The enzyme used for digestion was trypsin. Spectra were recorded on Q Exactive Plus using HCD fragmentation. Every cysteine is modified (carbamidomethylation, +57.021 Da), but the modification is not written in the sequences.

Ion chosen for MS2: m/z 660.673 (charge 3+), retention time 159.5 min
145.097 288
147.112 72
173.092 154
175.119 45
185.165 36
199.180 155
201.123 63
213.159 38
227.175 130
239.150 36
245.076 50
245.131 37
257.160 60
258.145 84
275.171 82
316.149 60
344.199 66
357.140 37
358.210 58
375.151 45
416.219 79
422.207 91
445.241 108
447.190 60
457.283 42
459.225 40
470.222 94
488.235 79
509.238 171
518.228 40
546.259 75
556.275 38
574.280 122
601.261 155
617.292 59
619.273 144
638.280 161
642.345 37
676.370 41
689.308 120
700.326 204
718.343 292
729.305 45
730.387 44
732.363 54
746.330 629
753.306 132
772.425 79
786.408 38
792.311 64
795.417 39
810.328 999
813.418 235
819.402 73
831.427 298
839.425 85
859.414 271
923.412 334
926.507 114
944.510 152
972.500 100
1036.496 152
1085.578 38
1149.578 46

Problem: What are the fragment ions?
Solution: y1 +K (147.11), y2 +Q (275.17), y3 +M(ox) (422.21), y4 +S (509.24), y5 +E (638.28), y6 +D (753.31), y7 +G (810.33), y8 +L (923.41), y9 +L (1036.50), y10 +L (1149.58), b2 +TA (173.09), b4 +SD (375.15), b5 +L (488.24), b6 +M (619.27), b7 +V (718.34), b8 +L (831.43), b9 +L (944.51), y2-H2O (257.16), y2-NH3 (258.15), y3-CH4SO (358.21), y4-CH4SO (445.24), y5-CH4SO (574.28), y6-CH4SO (689.31), y7-CH4SO (746.33), y7-H2O (792.31), y8-CH4SO (859.41), y9-CH4SO (972.50), y10-CH4SO (1085.58), b4-H2O (357.14), b5-H2O (470.22), b6-H2O (601.26), b7-H2O (700.33), b8-H2O (813.42), b9-H2O (926.51), a2 (145.10), int VL-CO (185.17), int LL-CO (199.18), int VL (213.16), int LL (227.18), int DE (245.08), int LM (245.13), int SDL (316.15), int LMV (344.20), int SDLM (447.19), int LMVL (457.28), int DLMV (459.23)

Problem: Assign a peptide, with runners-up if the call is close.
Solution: TASDLMVLLLLGDESM(ox)QK, probability 99%